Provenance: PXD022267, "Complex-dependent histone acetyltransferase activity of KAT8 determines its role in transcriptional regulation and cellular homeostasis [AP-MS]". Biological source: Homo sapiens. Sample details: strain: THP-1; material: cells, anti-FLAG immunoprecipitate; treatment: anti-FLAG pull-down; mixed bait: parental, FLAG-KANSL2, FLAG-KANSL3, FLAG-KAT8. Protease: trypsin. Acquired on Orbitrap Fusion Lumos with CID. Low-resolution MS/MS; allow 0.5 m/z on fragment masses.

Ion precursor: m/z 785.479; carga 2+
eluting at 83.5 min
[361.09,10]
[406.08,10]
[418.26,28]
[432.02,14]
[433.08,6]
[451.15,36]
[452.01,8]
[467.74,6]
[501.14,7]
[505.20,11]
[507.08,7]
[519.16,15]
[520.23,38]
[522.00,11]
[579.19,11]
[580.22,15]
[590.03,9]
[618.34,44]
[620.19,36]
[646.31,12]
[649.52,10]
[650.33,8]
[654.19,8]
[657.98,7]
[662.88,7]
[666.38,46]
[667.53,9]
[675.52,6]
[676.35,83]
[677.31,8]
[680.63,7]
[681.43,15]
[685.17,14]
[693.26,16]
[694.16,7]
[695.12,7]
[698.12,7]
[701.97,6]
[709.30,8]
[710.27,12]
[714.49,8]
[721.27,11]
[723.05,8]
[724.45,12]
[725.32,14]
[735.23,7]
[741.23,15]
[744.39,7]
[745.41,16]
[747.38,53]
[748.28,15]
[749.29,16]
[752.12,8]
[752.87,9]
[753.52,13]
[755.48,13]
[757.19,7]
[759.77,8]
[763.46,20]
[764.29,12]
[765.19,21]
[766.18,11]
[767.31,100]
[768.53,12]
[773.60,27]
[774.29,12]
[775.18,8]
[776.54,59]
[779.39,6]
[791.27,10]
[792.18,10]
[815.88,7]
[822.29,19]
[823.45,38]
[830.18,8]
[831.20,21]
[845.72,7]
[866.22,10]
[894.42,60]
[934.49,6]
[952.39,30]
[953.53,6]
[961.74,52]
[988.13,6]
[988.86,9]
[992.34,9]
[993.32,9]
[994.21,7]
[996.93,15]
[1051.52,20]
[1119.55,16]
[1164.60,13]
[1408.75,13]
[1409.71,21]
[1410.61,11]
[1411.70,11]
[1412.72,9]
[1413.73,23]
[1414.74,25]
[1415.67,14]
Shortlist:
* [TMTpro]-TLVEFPQK[TMTpro] (99%)
Modified residues: a TMTpro tag on the N-terminus and a TMTpro tag on K8
Molecular formula: C61[13C]14H122N12[15N]4O19
Share of listed intensity explained: 33%
Bond coverage: 7 of 7
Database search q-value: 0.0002
From protein: Isoform 2 of NADH dehydrogenase [ubiquinone] flavoprotein 3, mitochondrial (NDUFV3, P56181-2)
Residues: 120-127
Taxon: Homo sapiens
What each peak is:
406.08: b1
451.15: y1
452.01: y1 isotope
467.74: y5-H2O++
501.14: b2-H2O
519.16: b2
579.19: y2
618.34: b3
676.35: y3
677.31: y3 isotope
747.38: b4
748.28: b4 isotope
776.54: precursor-H2O++
823.45: y4
894.42: b5
934.49: y5-H2O
952.39: y5
953.53: y5 isotope
1051.52: y6
1119.55: b7
1164.60: y7